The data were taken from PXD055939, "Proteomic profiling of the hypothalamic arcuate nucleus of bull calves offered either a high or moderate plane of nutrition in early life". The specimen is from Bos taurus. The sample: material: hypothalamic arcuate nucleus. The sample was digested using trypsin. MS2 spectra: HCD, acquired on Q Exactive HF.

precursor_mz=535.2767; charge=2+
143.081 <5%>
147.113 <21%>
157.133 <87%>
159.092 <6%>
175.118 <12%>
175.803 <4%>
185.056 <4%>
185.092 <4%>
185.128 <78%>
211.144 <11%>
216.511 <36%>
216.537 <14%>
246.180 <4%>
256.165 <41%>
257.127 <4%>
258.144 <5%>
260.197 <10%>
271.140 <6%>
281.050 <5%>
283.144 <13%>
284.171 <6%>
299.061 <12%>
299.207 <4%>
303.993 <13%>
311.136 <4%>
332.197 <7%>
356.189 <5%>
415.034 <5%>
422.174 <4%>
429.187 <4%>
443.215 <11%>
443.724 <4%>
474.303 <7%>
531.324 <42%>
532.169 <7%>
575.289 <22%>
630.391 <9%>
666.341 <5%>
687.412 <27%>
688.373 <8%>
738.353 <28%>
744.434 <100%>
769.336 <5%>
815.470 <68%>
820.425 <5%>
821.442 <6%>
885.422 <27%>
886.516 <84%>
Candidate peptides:
- ALFYGSFHK, probability 0.99
Mods: none | Elemental formula: C53H72N12O12 | Calculated mass: 1068.5393 Da | Explained intensity: 32% | Measured neutral mass: 1068.539 Da
Interpreted peaks:
143.081 <5%> ?
147.113 <21%> y1
157.133 <87%> a2
159.092 <6%> ?
175.118 <12%> ?
175.803 <4%> ?
185.056 <4%> ?
185.092 <4%> ?
185.128 <78%> b2
211.144 <11%> ?
216.511 <36%> ?
216.537 <14%> ?
246.180 <4%> ?
256.165 <41%> ?
257.127 <4%> ?
258.144 <5%> ?
260.197 <10%> ?
271.140 <6%> ?
281.050 <5%> ?
283.144 <13%> ?
284.171 <6%> y2
299.061 <12%> ?
299.207 <4%> ?
303.993 <13%> ?
311.136 <4%> ?
332.197 <7%> b3
356.189 <5%> ?
415.034 <5%> ?
422.174 <4%> ?
429.187 <4%> int. GSFH
443.215 <11%> y7++
443.724 <4%> ?
474.303 <7%> ?
531.324 <42%> ?
532.169 <7%> ?
575.289 <22%> y5
630.391 <9%> ?
666.341 <5%> ?
687.412 <27%> ?
688.373 <8%> ?
738.353 <28%> y6
744.434 <100%> ?
769.336 <5%> ?
815.470 <68%> ?
820.425 <5%> ?
821.442 <6%> ?
885.422 <27%> y7
886.516 <84%> ?